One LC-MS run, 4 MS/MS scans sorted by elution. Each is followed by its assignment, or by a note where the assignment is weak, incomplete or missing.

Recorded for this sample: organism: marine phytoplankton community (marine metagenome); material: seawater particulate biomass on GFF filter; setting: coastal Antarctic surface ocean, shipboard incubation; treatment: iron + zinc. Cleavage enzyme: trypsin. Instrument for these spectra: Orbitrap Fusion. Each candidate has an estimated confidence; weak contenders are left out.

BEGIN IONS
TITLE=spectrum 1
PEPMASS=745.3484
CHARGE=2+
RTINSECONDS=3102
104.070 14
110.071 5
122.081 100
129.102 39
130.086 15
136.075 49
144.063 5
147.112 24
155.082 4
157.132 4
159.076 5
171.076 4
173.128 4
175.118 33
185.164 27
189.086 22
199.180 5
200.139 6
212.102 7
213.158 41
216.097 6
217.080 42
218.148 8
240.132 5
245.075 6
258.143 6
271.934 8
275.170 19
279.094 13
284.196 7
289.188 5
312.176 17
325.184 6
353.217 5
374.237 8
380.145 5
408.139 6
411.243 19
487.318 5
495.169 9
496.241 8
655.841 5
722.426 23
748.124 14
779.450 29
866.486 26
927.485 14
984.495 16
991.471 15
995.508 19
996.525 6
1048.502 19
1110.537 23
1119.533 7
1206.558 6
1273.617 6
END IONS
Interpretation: unknown

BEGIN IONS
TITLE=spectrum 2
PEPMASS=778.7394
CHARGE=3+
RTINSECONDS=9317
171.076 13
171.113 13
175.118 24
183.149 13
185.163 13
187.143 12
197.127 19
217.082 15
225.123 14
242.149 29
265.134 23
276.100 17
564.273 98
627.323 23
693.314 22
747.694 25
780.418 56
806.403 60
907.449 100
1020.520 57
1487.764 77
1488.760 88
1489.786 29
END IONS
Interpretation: M(+15.99)QADKLKPQEQLTLEPYER at M+1
Confidence in the match: fairly high
Modifications: oxidation on M1
Elemental formula: C101H165N27O34S
Bond coverage: 7 of 18
Matched peaks: [(175.12, "y1 +R"), (564.27, "y4 +PYE"), (693.31, "y5 +E"), (806.40, "y6 +L"), (907.45, "y7 +T"), (1020.52, "y8 +L"), (276.10, "b2 +M(+15.99)Q"), (242.15, "int QL")]

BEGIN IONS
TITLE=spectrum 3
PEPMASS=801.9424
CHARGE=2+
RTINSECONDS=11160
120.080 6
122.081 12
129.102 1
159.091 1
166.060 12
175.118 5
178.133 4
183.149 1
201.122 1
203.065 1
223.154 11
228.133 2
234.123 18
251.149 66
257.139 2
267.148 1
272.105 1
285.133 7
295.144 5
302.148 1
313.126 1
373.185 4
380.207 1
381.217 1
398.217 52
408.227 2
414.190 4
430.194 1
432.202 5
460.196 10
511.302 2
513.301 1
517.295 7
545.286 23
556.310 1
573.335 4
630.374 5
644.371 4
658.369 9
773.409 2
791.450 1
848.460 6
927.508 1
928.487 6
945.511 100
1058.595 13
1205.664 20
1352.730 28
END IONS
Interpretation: LHFLMIGFAPLTSR
Confidence in the match: medium
Matched peaks: [(175.12, "y1 +R"), (573.34, "y5"), (644.37, "y6 +A"), (848.46, "y8 +GF"), (1205.66, "y11 +LMI"), (1352.73, "y12 +F"), (251.15, "b2 +LH"), (398.22, "b3 +F"), (511.30, "b4 +L"), (556.31, "y5-17"), (380.21, "b3-18"), (223.15, "a2"), (257.14, "int HF-28"), (285.13, "int HF"), (373.19, "int GFAP"), (120.08, "immonium F")]

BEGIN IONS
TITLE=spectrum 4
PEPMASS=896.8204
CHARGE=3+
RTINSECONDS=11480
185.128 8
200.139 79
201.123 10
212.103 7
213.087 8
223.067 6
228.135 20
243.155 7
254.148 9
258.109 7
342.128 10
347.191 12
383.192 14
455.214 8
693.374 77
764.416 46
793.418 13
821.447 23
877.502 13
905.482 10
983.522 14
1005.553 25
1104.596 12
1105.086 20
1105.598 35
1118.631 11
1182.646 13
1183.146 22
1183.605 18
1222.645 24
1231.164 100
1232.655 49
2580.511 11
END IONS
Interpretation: NIPGVELANVNSLNLLQLAPGGHLGR + a sodium ion in place of a proton (+21.982 Da) (site open)
Confidence in the match: low
Matched peaks: [(693.37, "y7"), (347.19, "y7^2"), (764.42, "y8 +A"), (877.50, "y9 +L"), (1005.55, "y10 +Q"), (1118.63, "y11 +L"), (1104.60, "y21^2"), (1182.65, "y23^2 +GV"), (1231.16, "y24^2 +P"), (228.14, "b2 +NI"), (821.45, "y16-18^2"), (1222.65, "y24-17^2"), (200.14, "a2"), (185.13, "int LA"), (201.12, "int SL"), (212.10, "int PGG"), (254.15, "int PGV"), (1183.15, "y23^2 13C")]